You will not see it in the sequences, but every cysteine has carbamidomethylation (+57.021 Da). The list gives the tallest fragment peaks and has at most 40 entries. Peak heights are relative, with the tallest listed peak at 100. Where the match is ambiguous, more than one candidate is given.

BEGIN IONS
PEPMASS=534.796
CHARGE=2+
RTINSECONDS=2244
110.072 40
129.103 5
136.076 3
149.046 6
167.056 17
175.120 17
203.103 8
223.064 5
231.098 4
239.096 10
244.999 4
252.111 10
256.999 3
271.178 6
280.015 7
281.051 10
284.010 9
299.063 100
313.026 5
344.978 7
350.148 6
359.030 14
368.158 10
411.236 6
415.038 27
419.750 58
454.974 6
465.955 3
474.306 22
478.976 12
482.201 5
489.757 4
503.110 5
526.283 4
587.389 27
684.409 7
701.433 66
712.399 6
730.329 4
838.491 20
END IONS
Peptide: TEHNLSVLR
Match confidence: almost certain
Molecular formula: C45H77N15O15
Intensity explained: 54%
Cleavages seen: 5 of 8
Source protein: Protein mono-ADP-ribosyltransferase PARP12 (PARP12, Q9H0J9)
Position in protein: 120-128
Species: Homo sapiens
Measured neutral mass: 1067.577 Da
Residues the ladder does not order: T1-E2, S6-L8
Explained peaks: Imm-H at 110.07, y1+ at 175.12, a2+ at 203.10, b2+ at 231.10, internal HN at 252.11, y2-NH3+ at 271.18, b3-H2O+ at 350.15, b3+ at 368.16, y7-NH3++ at 411.24, y7++ at 419.75, y4+ at 474.31, b4+ at 482.20, precursor-NH3++ at 526.28, y5+ at 587.39, y6-NH3+ at 684.41, y6+ at 701.43, y7+ at 838.49

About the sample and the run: The sample was obtained from Homo sapiens. Fragmentation by HCD.